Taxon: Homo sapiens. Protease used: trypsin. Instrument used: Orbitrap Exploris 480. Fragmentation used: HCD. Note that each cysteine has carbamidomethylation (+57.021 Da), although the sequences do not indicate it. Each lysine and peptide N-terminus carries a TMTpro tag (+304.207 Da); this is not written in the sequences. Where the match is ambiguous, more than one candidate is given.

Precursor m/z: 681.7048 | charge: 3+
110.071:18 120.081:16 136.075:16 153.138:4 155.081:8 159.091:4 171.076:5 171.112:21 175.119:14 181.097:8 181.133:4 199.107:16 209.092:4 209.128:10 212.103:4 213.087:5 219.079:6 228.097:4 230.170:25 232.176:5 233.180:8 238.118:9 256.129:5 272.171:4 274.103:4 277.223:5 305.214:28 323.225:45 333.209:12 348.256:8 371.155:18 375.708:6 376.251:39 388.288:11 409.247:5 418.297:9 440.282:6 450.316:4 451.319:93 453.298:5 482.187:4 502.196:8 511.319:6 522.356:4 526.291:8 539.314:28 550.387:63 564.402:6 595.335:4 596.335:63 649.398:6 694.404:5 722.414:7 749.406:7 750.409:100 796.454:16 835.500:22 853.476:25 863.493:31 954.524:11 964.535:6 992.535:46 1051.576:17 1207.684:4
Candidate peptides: {"AYGPGIEPTGN(deam)MVK": "good, 95%"}
Modifications: deamidation on N11
Elemental formula: C79[13C]14H149N17[15N]4O27S
Theoretical neutral mass: 2042.1004 Da
Mass error: -3.8 ppm
Explained intensity: 72%
Cleavages seen: 11 of 13
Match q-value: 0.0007
From protein: Filamin-A (FLNA, P21333)
Protein's organism: Homo sapiens
Observed mass: 2042.093 Da
Residues the ladder does not order: P4-G5, N11-M12
Assigned peaks: imm. Y 136.08, int. GP 155.08, int. GI 171.11, int. PT-H2O 181.10, int. PT 199.11, int. GPG 212.10, int. PTG-H2O 238.12, int. PTG 256.13, int. TGN(deam) 274.10, cleaved tag 305.21, a1 348.26, int. PTGN(deam) 371.16, b1 376.25, y1 451.32, int. PTGN(deam)M 502.20, a2 511.32, y7++ 526.29, b2 539.31, y2 550.39, b3 596.34, a5 722.41, b5 750.41, y4 796.45, a6 835.50, y5 853.48, b6 863.49, y6 954.52, a7 964.54, b7 992.54, y7 1051.58